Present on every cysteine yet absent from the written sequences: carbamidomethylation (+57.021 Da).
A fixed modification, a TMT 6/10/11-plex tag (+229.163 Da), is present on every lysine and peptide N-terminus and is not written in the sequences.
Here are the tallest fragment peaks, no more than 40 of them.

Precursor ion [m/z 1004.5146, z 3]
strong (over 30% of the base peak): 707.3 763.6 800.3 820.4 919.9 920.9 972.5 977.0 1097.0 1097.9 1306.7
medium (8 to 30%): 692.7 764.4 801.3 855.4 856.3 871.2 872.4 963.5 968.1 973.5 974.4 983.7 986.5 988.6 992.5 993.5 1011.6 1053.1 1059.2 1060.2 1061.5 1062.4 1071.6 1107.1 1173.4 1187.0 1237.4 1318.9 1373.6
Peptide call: SIVQGCHN(deam)SAELIAEISTACTYK 0.45; else another sequence or form 0.55
Assignments:
ion	m/z
b11^2	707.3
b12^2	763.6
y4	800.3
y4 13C	801.3
b13^2	820.4
y5	871.2
y5 13C	872.4
b15^2	920.9
b16-H2O^2	968.1
y6	972.5
y6 13C	973.5
b16^2	977.0
b7 or b17-H2O^2	1011.6
y7	1059.2
b20^2	1187.0
b21^2	1237.4
b22^2	1318.9

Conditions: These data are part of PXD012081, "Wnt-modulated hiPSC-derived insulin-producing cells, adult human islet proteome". Sample source (organism): Homo sapiens. Sample conditions: run type: fraction series; material: hiPSC-derived pancreatic endocrine cells and adult pancreatic islets (mixed in TMT pool); extract: basic pH reversed-phase peptide fraction. For digestion, trypsin was used. Acquisition: CID on Orbitrap Fusion. MS2 resolution: low (0.5 m/z tolerance).